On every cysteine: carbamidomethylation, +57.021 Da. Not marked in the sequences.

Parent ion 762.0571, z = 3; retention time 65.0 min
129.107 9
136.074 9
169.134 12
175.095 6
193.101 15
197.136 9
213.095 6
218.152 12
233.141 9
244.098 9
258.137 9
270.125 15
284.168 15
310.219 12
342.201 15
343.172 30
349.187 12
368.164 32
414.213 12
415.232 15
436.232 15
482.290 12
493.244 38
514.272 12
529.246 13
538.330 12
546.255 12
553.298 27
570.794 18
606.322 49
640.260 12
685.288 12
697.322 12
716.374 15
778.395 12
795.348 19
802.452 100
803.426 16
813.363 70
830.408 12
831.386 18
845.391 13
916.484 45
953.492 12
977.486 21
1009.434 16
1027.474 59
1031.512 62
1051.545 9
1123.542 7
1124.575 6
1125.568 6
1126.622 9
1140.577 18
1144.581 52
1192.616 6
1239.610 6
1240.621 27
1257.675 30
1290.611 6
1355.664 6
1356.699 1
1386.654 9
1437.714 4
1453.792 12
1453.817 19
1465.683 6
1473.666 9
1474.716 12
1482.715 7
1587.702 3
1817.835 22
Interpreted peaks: 218.152: y2 +AK | 349.187: y3 +M | 493.244: y5 +GS | 606.322: y6 +L | 802.452: y8 +PV | 916.484: y9 +N | 1031.512: y10 +D | 1144.581: y11 +L | 1257.675: y12 +L | 1453.817: y14 +PV | 414.213: b3 +QWV | 529.246: b4 +D | 1027.474: b9 | 1140.577: b10 +L | 1482.715: b13 +LDN | 640.260: b5-17 | 813.363: b7-18 | 1123.542: b10-17 | 1465.683: b13-17 | 342.201: int(LLD)
First choice: QWVDQSSPVLLDNPVLGSMAK
Confidence: 0.99
Formula: C101H162N26O32S; Error: -3.3 ppm; Backbone bonds with an ion: 12 of 20; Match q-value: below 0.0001; Precursor neutral mass: 2283.149 Da; Stretches of unproven order: Q1-V3, Q5-S7, P8-V9, P14-V15, G17-S18, A20-K21

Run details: The digest was prepared with trypsin.